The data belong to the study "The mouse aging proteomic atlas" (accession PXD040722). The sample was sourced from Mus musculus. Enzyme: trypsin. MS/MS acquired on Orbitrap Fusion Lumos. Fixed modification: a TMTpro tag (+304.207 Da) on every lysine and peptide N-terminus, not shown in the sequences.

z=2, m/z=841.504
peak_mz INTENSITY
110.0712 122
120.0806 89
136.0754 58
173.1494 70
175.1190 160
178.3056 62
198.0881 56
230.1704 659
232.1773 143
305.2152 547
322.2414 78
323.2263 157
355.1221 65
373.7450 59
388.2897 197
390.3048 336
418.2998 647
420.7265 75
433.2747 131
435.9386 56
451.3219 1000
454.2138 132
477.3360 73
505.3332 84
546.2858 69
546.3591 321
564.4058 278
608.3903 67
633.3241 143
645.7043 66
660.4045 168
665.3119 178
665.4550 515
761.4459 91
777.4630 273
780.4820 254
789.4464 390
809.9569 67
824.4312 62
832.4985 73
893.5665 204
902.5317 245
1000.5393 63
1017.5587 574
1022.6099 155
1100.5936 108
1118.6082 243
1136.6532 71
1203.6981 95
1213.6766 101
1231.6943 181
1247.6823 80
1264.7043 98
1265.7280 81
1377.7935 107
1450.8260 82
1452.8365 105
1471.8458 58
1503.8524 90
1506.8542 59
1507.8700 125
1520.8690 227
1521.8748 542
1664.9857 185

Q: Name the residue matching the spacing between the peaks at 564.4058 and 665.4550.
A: Gap: 101.0492 | Match: threonine (T) | Residue mass: 101.0477

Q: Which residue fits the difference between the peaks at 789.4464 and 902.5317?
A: The step is 113.0853; leucine or isoleucine (L/I) has residue mass 113.0841 and matches it.

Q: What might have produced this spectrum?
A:
#1 LQNELDTLK (prob. 0.99)

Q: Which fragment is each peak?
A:
y1	451.3219
y2	564.4058
y3	665.4550
y4	780.4820
y5	893.5665
y6	1022.6099
y7	1136.6532
y8	1264.7043
b1	418.2998
b2	546.3591
b3	660.4045
b4	789.4464
b5	902.5317
b6	1017.5587
b7	1118.6082
b8	1231.6943
y8-NH3	1247.6823
b6-NH3	1000.5393
b7-H2O	1100.5936
b8-H2O	1213.6766
a1	390.3048
a4	761.4459
a8	1203.6981
prec-H2O(2+)	832.4985
whole tag	305.2152

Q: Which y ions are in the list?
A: y1, y2, y3, y4, y5, y6, y7 and y8.

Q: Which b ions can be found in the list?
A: b1, b2, b3, b4, b5, b6, b7 and b8.

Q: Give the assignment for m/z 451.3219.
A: It is y1 at m/z 451.3219: the last residue (K), charge 1+.